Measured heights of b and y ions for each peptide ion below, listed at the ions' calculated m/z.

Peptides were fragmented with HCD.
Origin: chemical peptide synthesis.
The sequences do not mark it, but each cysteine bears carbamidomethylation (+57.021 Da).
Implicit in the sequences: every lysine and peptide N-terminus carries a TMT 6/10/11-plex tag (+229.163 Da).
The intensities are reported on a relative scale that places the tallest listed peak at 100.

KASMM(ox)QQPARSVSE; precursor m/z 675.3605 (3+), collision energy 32
148.060 ... 12 y1
235.092 ... 36 y2
294.218 ... 12 b1^2+
329.736 ... 9 b2^2+
373.196 ... 8 y7^2+
373.252 ... 26 b3^2+
438.772 ... 23 b4^2+
512.290 ... 22 b5^2+
576.320 ... 51 b6^2+
587.428 ... 5 b1
640.349 ... 95 b7^2+
724.394 ... 8 b9^2+
745.384 ... 100 y7
873.442 ... 20 y8
876.538 ... 3 b4
895.495 ... 9 b12^2+
1001.501 ... 11 y9
1151.632 ... 3 b6

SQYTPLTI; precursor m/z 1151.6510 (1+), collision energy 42
233.150 ... 5 y2
317.202 ... 60 b1
443.286 ... 2 y4
445.261 ... 100 b2
608.324 ... 34 b3
709.372 ... 12 b4

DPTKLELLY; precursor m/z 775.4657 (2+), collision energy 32
182.081 ... 1 y1
295.165 ... 3 y2
345.197 ... 61 b1
450.781 ... 9 b4^2+
507.323 ... 12 b5^2+
543.298 ... 2 b3
571.845 ... 89 b6^2+
603.371 ... 2 y8^2+
628.387 ... 100 b7^2+
684.929 ... 88 b8^2+
900.555 ... 1 b4
1007.634 ... 1 y6
1142.682 ... 2 b6
1205.734 ... 22 y8
1255.766 ... 1 b7

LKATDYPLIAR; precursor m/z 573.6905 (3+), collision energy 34
175.119 ... 28 y1
246.156 ... 3 y2
285.192 ... 2 y5^2+
343.254 ... 6 b1
350.760 ... 7 b2^2+
359.240 ... 1 y3
386.278 ... 7 b3^2+
436.802 ... 8 b4^2+
472.324 ... 2 y4
494.316 ... 100 b5^2+
569.377 ... 11 y5
575.847 ... 43 b6^2+
624.374 ... 15 b7^2+
680.916 ... 44 b8^2+
688.909 ... 11 y10^2+
732.440 ... 36 y6
737.458 ... 12 b9^2+
772.976 ... 8 b10^2+
847.467 ... 3 y7
948.515 ... 3 y8
987.624 ... 1 b5
1019.552 ... 3 y9
1150.687 ... 1 b6

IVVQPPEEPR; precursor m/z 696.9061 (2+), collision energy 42
175.119 ... 30 y1
272.172 ... 100 y2
343.254 ... 56 b1
401.214 ... 8 y3
442.323 ... 49 b2
541.391 ... 31 b3
627.310 ... 4 y5
669.450 ... 24 b4
724.362 ... 17 y6
852.421 ... 2 y7
951.489 ... 6 y8
1050.558 ... 7 y9

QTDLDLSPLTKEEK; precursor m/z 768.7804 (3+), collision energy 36
358.229 ... 44 b1
376.276 ... 30 y1
459.276 ... 14 b2
496.313 ... 11 y4^2+
505.318 ... 21 y2
546.837 ... 19 y5^2+
574.303 ... 73 b3
603.379 ... 2 y6^2+
634.361 ... 23 y3
651.905 ... 65 y7^2+
687.387 ... 14 b4
695.421 ... 23 y8^2+
751.963 ... 57 y9^2+
802.414 ... 100 b5
809.477 ... 10 y10^2+
835.990 ... 6 b11^2+
866.019 ... 30 y11^2+
900.511 ... 9 b12^2+
915.498 ... 25 b6
923.532 ... 8 y12^2+
965.033 ... 11 b13^2+
974.056 ... 28 y13^2+
991.619 ... 13 y4
1002.531 ... 35 b7
1092.667 ... 15 y5
1205.751 ... 6 y6
1212.667 ... 6 b9
1302.803 ... 27 y7
1313.715 ... 3 b10
1389.835 ... 12 y8
1502.919 ... 5 y9
1617.946 ... 3 y10

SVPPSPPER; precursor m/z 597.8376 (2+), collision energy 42
175.119 ... 52 y1
249.637 ... 3 y4^2+
317.202 ... 100 b1
341.680 ... 4 y6^2+
390.206 ... 6 y7^2+
401.214 ... 5 y3
416.271 ... 94 b2
498.267 ... 25 y4
513.323 ... 5 b3
585.299 ... 7 y5
682.352 ... 20 y6
697.408 ... 25 b5
779.405 ... 77 y7
878.473 ... 8 y8

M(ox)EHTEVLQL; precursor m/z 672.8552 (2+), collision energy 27
260.160 ... 21 y2
372.681 ... 3 b4^2+
373.245 ... 10 y3
437.202 ... 37 b5^2+
472.313 ... 2 y4
486.737 ... 100 b6^2+
506.248 ... 1 b2
543.279 ... 68 b7^2+
607.308 ... 92 b8^2+
643.307 ... 5 b3
744.355 ... 3 b4
873.397 ... 9 b5
972.466 ... 18 b6
1085.550 ... 24 b7

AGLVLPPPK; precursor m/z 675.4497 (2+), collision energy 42
301.207 ... 12 b1
334.221 ... 2 y4^2+
358.229 ... 32 b2
376.276 ... 39 y1
471.313 ... 73 b3
473.328 ... 39 y2
570.381 ... 100 y3
667.434 ... 32 y4
683.465 ... 18 b5
780.518 ... 2 y5

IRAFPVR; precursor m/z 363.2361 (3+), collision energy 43
175.119 ... 100 y1
186.124 ... 8 y3^2+
250.181 ... 52 b2^2+
274.187 ... 19 y2
285.700 ... 25 b3^2+
295.176 ... 1 y5^2+
343.254 ... 31 b1
359.234 ... 29 b4^2+
371.240 ... 56 y3
373.227 ... 3 y6^2+
407.760 ... 5 b5^2+
499.355 ... 2 b2
518.309 ... 10 y4
570.393 ... 2 b3
589.346 ... 15 y5